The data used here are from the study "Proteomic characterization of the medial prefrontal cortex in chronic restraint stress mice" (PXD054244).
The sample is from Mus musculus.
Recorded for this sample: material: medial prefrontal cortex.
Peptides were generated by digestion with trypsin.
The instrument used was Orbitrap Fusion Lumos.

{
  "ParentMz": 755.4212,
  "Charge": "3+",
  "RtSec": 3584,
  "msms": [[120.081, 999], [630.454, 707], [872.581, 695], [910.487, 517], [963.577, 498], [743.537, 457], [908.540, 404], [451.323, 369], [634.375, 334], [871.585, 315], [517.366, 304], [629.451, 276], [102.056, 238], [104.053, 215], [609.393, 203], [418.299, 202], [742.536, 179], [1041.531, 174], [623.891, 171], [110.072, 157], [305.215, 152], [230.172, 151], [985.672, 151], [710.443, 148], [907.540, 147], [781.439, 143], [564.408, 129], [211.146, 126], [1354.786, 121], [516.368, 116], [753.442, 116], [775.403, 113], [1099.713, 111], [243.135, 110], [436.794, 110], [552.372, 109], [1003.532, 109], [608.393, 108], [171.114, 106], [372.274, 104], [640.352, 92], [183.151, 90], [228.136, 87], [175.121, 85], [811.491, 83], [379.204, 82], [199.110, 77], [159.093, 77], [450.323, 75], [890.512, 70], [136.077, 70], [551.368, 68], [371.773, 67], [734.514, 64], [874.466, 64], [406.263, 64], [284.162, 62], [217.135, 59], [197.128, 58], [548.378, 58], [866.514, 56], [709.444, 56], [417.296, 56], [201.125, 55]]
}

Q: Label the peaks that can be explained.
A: 175.121: y1 +R; 640.352: y5; 753.442: y6 +L; 866.514: y7 +I; 963.577: y8 +P; 1354.786: y11 +MFL; 406.263: b1 +[TMTpro]-T; 634.375: b3 +LD; 781.439: b4 +F; 910.487: b5 +E; 1041.531: b6 +M; 102.056: immonium E; 104.053: immonium M; 110.072: immonium H; 120.081: immonium F; 305.215: intact tag

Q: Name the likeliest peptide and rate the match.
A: [TMTpro]-TLDFEMFLPILQHISR - 99%

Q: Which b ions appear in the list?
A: b1, b3, b4, b5 and b6.

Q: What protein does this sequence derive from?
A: Myosin light chain 4 (Myl4, P09541), residues 106 to 121.